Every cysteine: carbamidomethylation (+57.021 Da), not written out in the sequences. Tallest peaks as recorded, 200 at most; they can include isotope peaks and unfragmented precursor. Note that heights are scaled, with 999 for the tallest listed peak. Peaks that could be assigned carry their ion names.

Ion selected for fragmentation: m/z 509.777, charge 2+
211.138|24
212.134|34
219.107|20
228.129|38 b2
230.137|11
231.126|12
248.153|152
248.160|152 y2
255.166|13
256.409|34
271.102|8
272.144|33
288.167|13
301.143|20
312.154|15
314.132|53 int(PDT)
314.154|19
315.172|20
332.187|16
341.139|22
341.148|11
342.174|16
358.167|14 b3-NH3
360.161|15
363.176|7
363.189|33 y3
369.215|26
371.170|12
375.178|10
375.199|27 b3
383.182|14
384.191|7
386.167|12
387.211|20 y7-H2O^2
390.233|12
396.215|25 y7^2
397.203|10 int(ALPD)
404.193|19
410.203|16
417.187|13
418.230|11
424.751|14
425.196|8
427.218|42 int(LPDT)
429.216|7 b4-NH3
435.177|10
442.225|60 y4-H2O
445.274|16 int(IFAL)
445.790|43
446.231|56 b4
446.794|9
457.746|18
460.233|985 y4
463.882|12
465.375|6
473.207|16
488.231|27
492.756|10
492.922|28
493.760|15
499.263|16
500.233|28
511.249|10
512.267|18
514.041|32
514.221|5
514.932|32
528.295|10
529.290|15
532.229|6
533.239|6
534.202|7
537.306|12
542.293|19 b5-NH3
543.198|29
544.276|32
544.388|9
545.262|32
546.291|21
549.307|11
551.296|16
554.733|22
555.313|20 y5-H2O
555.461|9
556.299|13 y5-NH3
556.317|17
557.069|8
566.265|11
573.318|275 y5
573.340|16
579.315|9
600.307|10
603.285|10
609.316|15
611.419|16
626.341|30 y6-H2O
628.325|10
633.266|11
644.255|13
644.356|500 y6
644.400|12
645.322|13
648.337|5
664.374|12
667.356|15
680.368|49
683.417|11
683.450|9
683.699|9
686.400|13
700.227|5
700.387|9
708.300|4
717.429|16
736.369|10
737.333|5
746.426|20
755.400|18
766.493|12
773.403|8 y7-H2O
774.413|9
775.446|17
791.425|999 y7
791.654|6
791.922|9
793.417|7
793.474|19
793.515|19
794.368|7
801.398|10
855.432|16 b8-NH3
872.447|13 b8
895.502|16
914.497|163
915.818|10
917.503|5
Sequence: NIFALPDTK
Chance of being right: 99%
Bonds covered: 7 of 8
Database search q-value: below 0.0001

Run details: The enzyme used for digestion was trypsin.